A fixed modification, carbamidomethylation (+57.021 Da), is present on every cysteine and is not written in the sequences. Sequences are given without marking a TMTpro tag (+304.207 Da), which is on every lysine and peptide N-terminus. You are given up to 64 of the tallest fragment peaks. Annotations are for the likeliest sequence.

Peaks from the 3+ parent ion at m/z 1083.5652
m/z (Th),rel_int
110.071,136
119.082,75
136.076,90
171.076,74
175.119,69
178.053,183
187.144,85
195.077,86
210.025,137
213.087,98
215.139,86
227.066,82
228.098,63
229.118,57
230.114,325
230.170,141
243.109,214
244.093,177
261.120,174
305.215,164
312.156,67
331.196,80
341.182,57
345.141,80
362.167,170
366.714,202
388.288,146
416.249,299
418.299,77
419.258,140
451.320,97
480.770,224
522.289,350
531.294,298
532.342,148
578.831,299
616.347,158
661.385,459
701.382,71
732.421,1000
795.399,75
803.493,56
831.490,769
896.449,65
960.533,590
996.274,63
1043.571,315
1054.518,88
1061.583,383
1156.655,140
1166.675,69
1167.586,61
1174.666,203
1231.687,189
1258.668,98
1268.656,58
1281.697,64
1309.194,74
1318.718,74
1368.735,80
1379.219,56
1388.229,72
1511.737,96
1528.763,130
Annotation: 261.120 (y2+ +QN), 362.167 (y3+ +T), 1166.675 (y8+), 1281.697 (y9+ +D), 1368.735 (y10+ +S), 1528.763 (y11+ +C), 419.258 (b1+ +N), 532.342 (b2+ +L), 661.385 (b3+ +E), 732.421 (b4+ +A), 831.490 (b5+ +V), 960.533 (b6+ +E), 1061.583 (b7+ +T), 1174.666 (b8+ +L), 1231.687 (b9+ +G), 1318.718 (b10+ +S), 243.109 (y2-H2O+), 244.093 (y2-NH3+), 345.141 (y3-NH3+), 1511.737 (y11-NH3+), 1043.571 (b7-H2O+), 1156.655 (b8-H2O+), 1379.219 (b21-NH3++), 803.493 (a5+), 187.144 (TL-CO internal), 215.139 (TL internal), 229.118 (VE internal), 230.114 (TQ internal), 795.399 (CSDK internal), 305.215 (cleaved tag)
Call: NLEAVETLGSTSTICSDKTGTLTQN, 99%
Formula: C123[13C]14H232N32[15N]4O51S; Theoretical neutral mass: 3247.6739 Da; Mass error: -0.0 ppm; Matched intensity: 61%; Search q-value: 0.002; Precursor neutral mass: 3247.674 Da; Peptide ends: one end was not made by the enzyme; Residues the ladder does not order: T11-I14, K18-L22, Q24-N25

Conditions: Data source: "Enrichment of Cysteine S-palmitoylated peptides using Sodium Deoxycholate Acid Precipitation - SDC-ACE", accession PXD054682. The study covers Acyrthosiphon pisum and Mus musculus. Sample details: material: tissue membrane protein fraction (pooled TMT mix of six tissues); tmt channels: kidney, heart, brain, liver, brown adipose tissue, white adipose tissue (2 replicates each), tissue mixture; extract: SDC-ACE enriched de-palmitoylated peptides; method: TMTpro labelling, high pH RP fractionation, Orbitrap Exploris 480, HCD; fraction: high pH fraction 05. Enzyme: trypsin. Peptides were fragmented with HCD.